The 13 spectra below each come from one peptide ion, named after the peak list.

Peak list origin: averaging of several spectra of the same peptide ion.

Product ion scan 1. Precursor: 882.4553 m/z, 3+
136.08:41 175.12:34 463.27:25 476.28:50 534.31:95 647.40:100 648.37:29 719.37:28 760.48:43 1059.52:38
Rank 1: (itraq8)-GTAILNTVFDSYGPWAGDISTR
Confidence: highly likely, 90%
Bond coverage: 8 of 21 | Protein's organism: Arabidopsis thaliana | Order taken from the database: G1-T2, N6-Y12, G13-W15, A16-D18, I19-T21
Identified fragments: 647.40 is b4 | 534.31 is b3 | 476.28 is y4 | 760.48 is b5 | 136.08 is imm. Y | 1059.52 is y10 | 175.12 is y1 | 719.37 is y7 | 463.27 is b2

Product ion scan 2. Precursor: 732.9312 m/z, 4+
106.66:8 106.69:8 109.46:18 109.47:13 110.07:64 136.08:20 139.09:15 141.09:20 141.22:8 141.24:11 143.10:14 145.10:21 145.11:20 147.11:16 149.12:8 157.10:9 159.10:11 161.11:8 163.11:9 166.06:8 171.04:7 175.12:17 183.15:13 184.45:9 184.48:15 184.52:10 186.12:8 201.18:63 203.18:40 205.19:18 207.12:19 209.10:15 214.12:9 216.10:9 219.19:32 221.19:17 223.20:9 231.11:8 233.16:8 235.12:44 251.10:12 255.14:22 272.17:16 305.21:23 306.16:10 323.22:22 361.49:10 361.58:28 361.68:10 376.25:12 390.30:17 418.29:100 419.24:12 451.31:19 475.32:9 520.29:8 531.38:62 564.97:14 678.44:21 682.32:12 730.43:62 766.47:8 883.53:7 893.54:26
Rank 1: (itraq8)-IIFTNVGNPHALGQK(itraq8)PLTFPR
Confidence: almost certain, 99%
Bond coverage: 11 of 20 | Order taken from the database: T4-N5, V6-N8, P9-H10, A11-K15, P16-L17
Identified fragments: 418.29 is b1 | 110.07 is imm. H | 730.43 is y6 | 531.38 is b2 | 893.54 is b5 | 305.21 is whole tag | 255.14 is y2-NH3 | 678.44 is b3 | 390.30 is a1 | 175.12 is y1 | 272.17 is y2 | 419.24 is y3 | 306.16 is internal PHA | 766.47 is y11^2 | 520.29 is y4 | 883.53 is y13^2

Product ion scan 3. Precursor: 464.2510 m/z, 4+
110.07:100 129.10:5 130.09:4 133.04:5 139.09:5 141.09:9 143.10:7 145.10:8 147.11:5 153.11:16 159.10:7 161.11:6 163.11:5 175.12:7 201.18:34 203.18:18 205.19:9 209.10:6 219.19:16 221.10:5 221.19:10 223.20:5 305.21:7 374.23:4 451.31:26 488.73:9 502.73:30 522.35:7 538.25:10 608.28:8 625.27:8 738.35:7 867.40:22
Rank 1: (itraq8)-C(cam)C(cam)LEHAASVAK(itraq8)
Confidence: almost certain, 99%
Bond coverage: 7 of 10 | Order taken from the database: C1-C2, A7-V9
Identified fragments: 110.07 is imm. H | 502.73 is b5^2 | 451.31 is y1 | 867.40 is b4 | 538.25 is b6^2 | 625.27 is b2 | 608.28 is b8-H2O^2 | 738.35 is b3 | 305.21 is whole tag | 522.35 is y2 | 209.10 is internal HA | 133.04 is imm. C(cam)

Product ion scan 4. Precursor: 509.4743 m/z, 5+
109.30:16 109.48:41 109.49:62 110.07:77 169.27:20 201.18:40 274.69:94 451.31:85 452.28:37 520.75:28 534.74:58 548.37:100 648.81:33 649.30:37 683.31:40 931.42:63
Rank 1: (itraq8)-FC(cam)GFDHIDSLIDATVPK(itraq8)
Confidence: highly likely, 90%
Bond coverage: 6 of 16 | Protein's organism: Arabidopsis thaliana | Order taken from the database: C2-D5, I7-D8, S9-V15
Identified fragments: 548.37 is y2 | 274.69 is y2^2 | 451.31 is y1 | 110.07 is imm. H | 931.42 is b5 | 534.74 is b6^2 | 683.31 is b9-H2O^2 | 649.30 is b8^2 isotope | 452.28 is b1 | 648.81 is b8^2

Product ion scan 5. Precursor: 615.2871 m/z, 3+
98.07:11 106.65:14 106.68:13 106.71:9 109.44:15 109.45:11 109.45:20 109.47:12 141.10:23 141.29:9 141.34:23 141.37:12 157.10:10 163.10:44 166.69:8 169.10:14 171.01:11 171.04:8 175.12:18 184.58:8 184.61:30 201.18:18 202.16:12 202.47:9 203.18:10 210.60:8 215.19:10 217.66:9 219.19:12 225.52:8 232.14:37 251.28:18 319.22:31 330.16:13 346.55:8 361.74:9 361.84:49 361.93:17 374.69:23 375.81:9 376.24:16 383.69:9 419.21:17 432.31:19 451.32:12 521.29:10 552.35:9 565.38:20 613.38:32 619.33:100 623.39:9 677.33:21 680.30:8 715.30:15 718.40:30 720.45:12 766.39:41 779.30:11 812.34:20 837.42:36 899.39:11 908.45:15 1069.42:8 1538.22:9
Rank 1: (itraq8)-AGADVVSPSDM(ox)M(ox)DGR
Confidence: highly likely, 90%
Bond coverage: 5 of 14 | Protein's organism: Arabidopsis thaliana | Order taken from the database: G2-D4, V6-D13
Identified fragments: 619.33 is b4 | 232.14 is y2 | 718.40 is b5 | 175.12 is y1 | 376.24 is b1 | 779.30 is y7-CH4SO

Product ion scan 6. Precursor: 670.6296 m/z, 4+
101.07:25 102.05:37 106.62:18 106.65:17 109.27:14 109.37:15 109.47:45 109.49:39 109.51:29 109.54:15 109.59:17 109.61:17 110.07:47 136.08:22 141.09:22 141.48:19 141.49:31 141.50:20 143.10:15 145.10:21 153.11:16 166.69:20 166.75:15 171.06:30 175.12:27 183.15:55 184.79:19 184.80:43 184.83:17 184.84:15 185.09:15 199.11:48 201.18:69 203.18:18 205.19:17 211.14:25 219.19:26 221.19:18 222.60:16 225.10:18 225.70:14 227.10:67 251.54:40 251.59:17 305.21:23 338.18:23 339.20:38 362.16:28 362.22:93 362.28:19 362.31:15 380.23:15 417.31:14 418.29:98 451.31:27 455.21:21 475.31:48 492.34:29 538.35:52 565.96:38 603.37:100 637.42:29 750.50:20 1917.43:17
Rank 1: (itraq8)-LGQPELDPIQFYSHLVSK(itraq8)
Confidence: highly likely, 90%
Bond coverage: 7 of 17 | Protein's organism: Arabidopsis thaliana | Order taken from the database: P4-H14
Identified fragments: 603.37 is b3 | 418.29 is b1 | 538.35 is y2 | 475.31 is b2 | 110.07 is imm. H | 339.20 is internal PIQ | 102.05 is imm. E | 637.42 is y3 | 451.31 is y1 | 101.07 is imm. Q | 305.21 is whole tag | 338.18 is internal SHL | 136.08 is imm. Y | 455.21 is internal PELD | 750.50 is y4

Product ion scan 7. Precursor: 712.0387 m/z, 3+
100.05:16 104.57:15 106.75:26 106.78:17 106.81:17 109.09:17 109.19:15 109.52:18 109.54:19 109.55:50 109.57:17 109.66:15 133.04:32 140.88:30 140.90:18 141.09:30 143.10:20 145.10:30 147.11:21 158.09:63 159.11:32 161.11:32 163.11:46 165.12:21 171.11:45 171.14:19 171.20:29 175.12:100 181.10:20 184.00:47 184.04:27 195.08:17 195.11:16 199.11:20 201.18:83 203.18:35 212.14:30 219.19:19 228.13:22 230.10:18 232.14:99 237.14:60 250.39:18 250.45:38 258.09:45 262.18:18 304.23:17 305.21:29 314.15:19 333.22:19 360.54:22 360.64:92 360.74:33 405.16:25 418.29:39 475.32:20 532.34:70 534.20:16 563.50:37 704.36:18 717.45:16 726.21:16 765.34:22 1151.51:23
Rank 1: (itraq8)-LNPTPRPTTSPC(cam)FEGR
Confidence: highly likely, 90%
Bond coverage: 7 of 15 | Protein's organism: Arabidopsis thaliana | Order taken from the database: P3-R6, P7-S10, P11-F13
Identified fragments: 175.12 is y1 | 232.14 is y2 | 532.34 is b2 | 158.09 is y1-NH3 | 418.29 is b1 | 133.04 is imm. C(cam) | 305.21 is whole tag | 405.16 is internal PC(cam)F | 1151.51 is y10 | 765.34 is y6 | 181.10 is y3^2 | 534.20 is internal PC(cam)FE

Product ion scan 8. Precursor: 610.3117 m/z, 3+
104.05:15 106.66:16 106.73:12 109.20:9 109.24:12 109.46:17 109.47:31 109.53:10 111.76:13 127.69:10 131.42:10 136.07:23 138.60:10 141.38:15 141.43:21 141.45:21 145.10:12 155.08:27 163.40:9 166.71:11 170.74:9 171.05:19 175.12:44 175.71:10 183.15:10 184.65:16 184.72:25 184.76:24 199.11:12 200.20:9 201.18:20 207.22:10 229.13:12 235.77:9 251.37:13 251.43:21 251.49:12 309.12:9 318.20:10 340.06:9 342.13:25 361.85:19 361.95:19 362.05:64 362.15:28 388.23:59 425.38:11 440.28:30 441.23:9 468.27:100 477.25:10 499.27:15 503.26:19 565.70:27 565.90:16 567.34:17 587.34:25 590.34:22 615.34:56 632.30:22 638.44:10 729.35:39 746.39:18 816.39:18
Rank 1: (itraq8)-YFMPGLSPEDAAAR
Confidence: almost certain, 99%
Bond coverage: 9 of 13 | Protein's organism: Arabidopsis thaliana | Order taken from the database: P4-L6
Identified fragments: 468.27 is b1 | 388.23 is y4 | 615.34 is b2 | 175.12 is y1 | 729.35 is y7 | 440.28 is a1 | 342.13 is internal PED | 587.34 is a2 | 136.07 is imm. Y | 632.30 is y6 | 361.85 is y11^3 | 503.26 is y5 | 816.39 is y8 | 746.39 is b3 | 104.05 is imm. M | 229.13 is y2-NH3

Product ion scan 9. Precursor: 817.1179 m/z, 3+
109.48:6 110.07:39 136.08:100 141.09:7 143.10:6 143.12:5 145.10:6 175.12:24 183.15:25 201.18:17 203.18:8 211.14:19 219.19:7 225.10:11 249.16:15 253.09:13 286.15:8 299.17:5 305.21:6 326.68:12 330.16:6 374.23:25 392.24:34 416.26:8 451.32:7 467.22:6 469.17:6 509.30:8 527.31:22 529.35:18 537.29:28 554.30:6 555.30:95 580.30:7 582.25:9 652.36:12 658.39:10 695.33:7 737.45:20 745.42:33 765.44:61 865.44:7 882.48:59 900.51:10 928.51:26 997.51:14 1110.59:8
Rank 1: (itraq8)-SYPIYIGAGLLDHSELLQR
Confidence: almost certain, 99%
Bond coverage: 13 of 18 | Protein's organism: Arabidopsis thaliana | Order taken from the database: I6-L10, L17-Q18
Identified fragments: 136.08 is imm. Y | 555.30 is b2 | 765.44 is b4 | 882.48 is y7 | 110.07 is imm. H | 392.24 is b1 | 745.42 is y6 | 537.29 is b2-H2O | 928.51 is b5 | 183.15 is internal PI-CO | 175.12 is y1 | 527.31 is a2 | 737.45 is a4 | 211.14 is internal PI | 529.35 is y4 | 997.51 is y8 | 253.09 is internal DH | 652.36 is b3 | 225.10 is internal HS | 658.39 is y5 | 900.51 is a5 | 1110.59 is y9 | 416.26 is y3 | 286.15 is y2-NH3 | 865.44 is y7-NH3 | 467.22 is internal HSEL | 330.16 is internal SEL | 469.17 is internal DHSE | 305.21 is whole tag | 299.17 is internal IGAG

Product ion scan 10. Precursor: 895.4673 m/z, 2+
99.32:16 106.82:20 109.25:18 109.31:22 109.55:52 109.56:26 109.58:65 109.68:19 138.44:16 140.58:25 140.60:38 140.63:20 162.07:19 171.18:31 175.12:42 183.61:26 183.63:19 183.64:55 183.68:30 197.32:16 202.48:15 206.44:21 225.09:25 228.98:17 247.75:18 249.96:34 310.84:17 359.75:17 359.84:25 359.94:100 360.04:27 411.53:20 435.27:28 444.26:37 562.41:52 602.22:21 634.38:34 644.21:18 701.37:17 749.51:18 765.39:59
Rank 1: (itraq8)-TLDIYDGTGDFLR
Confidence: highly likely, 90%
Bond coverage: 4 of 12 | Order taken from the database: T1-D3, I4-D6, G7-D10, F11-L12
Identified fragments: 765.39 is y7 | 175.12 is y1 | 634.38 is b3 | 435.27 is y3

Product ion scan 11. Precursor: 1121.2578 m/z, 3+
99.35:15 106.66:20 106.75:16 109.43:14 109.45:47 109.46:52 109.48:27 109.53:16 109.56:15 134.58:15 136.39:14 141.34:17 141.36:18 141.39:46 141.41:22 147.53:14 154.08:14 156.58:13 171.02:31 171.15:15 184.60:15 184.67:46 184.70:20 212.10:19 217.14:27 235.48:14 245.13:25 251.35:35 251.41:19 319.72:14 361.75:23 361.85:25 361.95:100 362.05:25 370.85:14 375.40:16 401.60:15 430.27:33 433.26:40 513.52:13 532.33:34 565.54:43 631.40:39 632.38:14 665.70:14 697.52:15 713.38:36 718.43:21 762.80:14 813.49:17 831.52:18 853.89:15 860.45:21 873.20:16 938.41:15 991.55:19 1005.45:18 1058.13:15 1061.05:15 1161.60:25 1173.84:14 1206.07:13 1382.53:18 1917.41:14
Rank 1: (itraq8)-QVVSLC(cam)QAPFLLDDPNVGMIFPADAIAR
Confidence: highly likely, 90%
Bond coverage: 10 of 27 | Protein's organism: Arabidopsis thaliana | Order taken from the database: Q7-V17, G18-I20, P22-D24, A25-R28
Identified fragments: 433.26 is b1 | 631.40 is b3 | 713.38 is y7 | 532.33 is b2 | 430.27 is y4 | 1161.60 is y11 | 860.45 is y8 | 718.43 is b4 | 991.55 is b6 | 831.52 is b5 | 813.49 is b5-H2O

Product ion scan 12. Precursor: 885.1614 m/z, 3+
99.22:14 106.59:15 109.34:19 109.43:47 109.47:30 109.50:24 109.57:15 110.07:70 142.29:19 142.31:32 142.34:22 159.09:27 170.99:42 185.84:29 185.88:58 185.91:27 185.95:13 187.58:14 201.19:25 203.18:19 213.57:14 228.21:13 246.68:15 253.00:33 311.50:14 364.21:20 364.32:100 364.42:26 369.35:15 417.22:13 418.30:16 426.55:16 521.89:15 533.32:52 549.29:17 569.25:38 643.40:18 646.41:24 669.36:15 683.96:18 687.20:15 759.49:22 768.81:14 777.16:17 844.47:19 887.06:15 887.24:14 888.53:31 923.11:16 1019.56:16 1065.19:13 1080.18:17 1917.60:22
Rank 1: (itraq8)-LDLLEEIGWSHLVTYEK(itraq8)
Confidence: highly likely, 90%
Bond coverage: 6 of 16 | Protein's organism: Arabidopsis thaliana | Order taken from the database: E6-V13, T14-K17
Identified fragments: 110.07 is imm. H | 533.32 is b2 | 888.53 is b5 | 159.09 is imm. W | 646.41 is b3 | 759.49 is b4 | 844.47 is y4 | 418.30 is b1

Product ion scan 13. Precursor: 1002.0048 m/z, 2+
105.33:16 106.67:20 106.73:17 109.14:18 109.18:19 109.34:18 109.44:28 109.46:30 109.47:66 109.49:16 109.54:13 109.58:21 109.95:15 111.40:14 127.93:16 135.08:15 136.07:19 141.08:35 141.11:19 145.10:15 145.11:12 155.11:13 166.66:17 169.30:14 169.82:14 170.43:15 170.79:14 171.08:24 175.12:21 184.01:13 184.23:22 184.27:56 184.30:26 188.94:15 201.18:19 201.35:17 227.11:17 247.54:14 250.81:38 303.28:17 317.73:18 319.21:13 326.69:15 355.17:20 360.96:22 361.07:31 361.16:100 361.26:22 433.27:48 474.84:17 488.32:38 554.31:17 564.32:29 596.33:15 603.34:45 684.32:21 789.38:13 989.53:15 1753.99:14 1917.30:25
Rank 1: (itraq8)-QYTPEQYADDLISR
Confidence: highly likely, 90%
Bond coverage: 5 of 13 | Protein's organism: Arabidopsis thaliana | Order taken from the database: T3-D9, L11-S13
Identified fragments: 433.27 is b1 | 603.34 is y5 | 488.32 is y4 | 175.12 is y1 | 136.07 is imm. Y | 596.33 is b2

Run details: Species: Arabidopsis thaliana. The data were collected using HCD fragmentation.